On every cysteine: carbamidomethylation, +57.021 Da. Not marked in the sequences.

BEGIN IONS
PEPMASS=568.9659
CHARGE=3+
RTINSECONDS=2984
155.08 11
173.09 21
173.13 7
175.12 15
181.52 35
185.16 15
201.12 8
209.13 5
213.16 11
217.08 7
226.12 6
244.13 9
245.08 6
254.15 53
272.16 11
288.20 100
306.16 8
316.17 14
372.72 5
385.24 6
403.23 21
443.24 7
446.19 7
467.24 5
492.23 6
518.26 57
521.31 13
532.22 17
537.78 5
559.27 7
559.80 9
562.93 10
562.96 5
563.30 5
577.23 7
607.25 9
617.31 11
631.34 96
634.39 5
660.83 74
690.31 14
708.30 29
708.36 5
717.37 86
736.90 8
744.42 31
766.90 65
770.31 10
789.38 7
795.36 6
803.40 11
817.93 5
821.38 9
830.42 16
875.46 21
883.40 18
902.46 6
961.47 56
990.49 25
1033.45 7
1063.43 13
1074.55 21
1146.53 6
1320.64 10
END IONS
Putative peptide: ATVISDKDMILDDIR
Conf.: 0.99
Modifications: none | Monoisotopic mass: 1703.8764 Da | Intensity explained: 75% | Protein: Nephrocystin 3-like N-terminal domain-containing protein (CHLRE_10g465650v5, A0A2K3DC79) | Neutral mass: 1703.876 Da | Residues whose order the peaks leave open: A1-T2
Ions assigned: 155.08: b2-H2O, 173.09: b2, 173.13: int. TV-CO, 175.12: y1, 185.16: int. VI-CO, 201.12: int. TV, 213.16: int. VI, 244.13: int. DK, 254.15: b3-H2O, 272.16: b3, 288.20: y2, 316.17: y5²⁺, 372.72: y6²⁺, 385.24: b4, 403.23: y3, 446.19: int. SDKD, 518.26: y4, 537.78: b10²⁺, 559.80: y9²⁺, 562.96: precursor-H2O³⁺, 563.30: precursor-H2O³⁺+i, 617.31: y10²⁺, 631.34: y5, 660.83: y11²⁺, 708.36: y12-H2O²⁺, 717.37: y12²⁺, 744.42: y6, 766.90: y13²⁺, 830.42: b8, 875.46: y7, 961.47: b9, 990.49: y8, 1074.55: b10, 1320.64: y11

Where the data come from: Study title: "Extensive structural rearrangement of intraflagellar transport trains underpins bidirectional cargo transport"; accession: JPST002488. Sample organism: Chlamydomonas reinhardtii. Digestion enzyme: trypsin. Instrument | Orbitrap Eclipse.